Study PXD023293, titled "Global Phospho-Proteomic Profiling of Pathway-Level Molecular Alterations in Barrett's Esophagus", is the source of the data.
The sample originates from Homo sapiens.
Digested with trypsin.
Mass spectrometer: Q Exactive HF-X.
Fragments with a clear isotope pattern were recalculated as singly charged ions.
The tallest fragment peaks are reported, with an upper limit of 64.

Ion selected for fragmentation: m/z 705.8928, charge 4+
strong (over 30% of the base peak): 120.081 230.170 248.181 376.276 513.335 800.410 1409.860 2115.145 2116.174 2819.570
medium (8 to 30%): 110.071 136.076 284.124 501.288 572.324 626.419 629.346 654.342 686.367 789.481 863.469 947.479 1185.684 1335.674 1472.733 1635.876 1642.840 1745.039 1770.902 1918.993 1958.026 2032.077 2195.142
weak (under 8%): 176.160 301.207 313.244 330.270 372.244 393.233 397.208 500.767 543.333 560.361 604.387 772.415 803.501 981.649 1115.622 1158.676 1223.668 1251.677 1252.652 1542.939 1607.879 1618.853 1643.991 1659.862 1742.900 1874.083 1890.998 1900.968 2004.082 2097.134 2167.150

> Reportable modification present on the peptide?
Yes, it bears a TMT 6/10/11-plex tag on the N-terminus, a TMT 6/10/11-plex tag on K12 and a TMT 6/10/11-plex tag on K20.

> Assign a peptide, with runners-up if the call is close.
- [+229.1629]-AAEAGGNFETTK[+229.1629]PGELYIHK[+229.1629]	0.99

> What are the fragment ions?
[(376.276, "y1"), (513.335, "y2"), (626.419, "y3"), (789.481, "y4"), (1185.684, "y8"), (1542.939, "y9"), (1643.991, "y10"), (1745.039, "y11"), (1874.083, "y12"), (301.207, "b1"), (372.244, "b2"), (501.288, "b3"), (572.324, "b4"), (629.346, "b5"), (686.367, "b6"), (800.410, "b7"), (947.479, "b8"), (1635.876, "b12"), (1918.993, "b15"), (2032.077, "b16"), (2195.142, "b17"), (1251.677, "y19-H2O++"), (1618.853, "b12-NH3"), (1900.968, "b15-H2O"), (772.415, "a7"), (1607.879, "a12"), (1890.998, "a15"), (2004.082, "a16"), (2167.150, "a17"), (284.124, "int. PGE"), (397.208, "int. PGEL"), (560.361, "int. TTK[+229.1629]"), (110.071, "immonium H"), (120.081, "immonium F"), (136.076, "immonium Y"), (230.170, "intact tag")]

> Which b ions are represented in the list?
b1, b2, b3, b4, b5, b6, b7, b8, b12, b15, b16 and b17.

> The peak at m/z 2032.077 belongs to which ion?
Peak at m/z 2032.077, assigned b16: the first 16 residues (AAEAGGNFETTKPGEL), charge 1+.

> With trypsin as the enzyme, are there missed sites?
No missed cleavages.